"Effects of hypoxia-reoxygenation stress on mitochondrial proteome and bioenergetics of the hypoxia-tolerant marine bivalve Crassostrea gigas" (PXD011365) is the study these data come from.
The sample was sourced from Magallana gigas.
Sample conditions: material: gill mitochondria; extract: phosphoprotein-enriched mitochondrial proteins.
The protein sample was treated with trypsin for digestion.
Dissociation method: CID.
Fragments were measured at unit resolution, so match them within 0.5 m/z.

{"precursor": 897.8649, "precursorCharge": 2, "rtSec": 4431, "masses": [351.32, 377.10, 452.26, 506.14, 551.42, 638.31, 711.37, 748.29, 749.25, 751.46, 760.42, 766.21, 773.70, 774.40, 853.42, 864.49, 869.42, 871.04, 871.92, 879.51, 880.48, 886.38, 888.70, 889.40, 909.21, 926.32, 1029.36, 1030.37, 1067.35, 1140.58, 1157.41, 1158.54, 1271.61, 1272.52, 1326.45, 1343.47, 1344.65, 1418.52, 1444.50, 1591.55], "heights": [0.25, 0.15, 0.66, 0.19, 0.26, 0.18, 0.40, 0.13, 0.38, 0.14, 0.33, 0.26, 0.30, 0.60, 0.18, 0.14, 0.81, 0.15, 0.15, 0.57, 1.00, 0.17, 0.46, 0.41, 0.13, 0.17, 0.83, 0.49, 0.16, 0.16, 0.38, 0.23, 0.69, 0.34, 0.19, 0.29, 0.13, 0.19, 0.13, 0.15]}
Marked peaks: y3 (351.32) | b3 (377.10) | y4 (452.26) | b4-H2O (506.14) | y5 (551.42) | b5 (638.31) | y6 (711.37) | b6-H2O (748.29) | b6-NH3 (749.25) | y13-H2O++ (751.46) | y13++ (760.42) | b6 (766.21) | y8 (869.42) | prec-H2O++ (888.70) | b7-NH3 (909.21) | b7 (926.32) | y9 (1029.36) | y9 isotope (1030.37) | b9-NH3 (1067.35) | y10-NH3 (1140.58) | y10 (1157.41) | y10 isotope (1158.54) | y11 (1271.61) | y11 isotope (1272.52) | b11-NH3 (1326.45) | b11 (1343.47) | b11 isotope (1344.65) | y12 (1418.52) | b12 (1444.50) | b13 (1591.55)
First choice: C[Carbamidomethyl]DTFNQC[Carbamidomethyl]GTC[Carbamidomethyl]VTFGK
Conf.: high
Formula: C73H111N21O26S3
Calculated mass: 1793.7171 Da
Backbone bonds with an ion: 11 of 14
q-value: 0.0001
Neutral mass: 1793.715 Da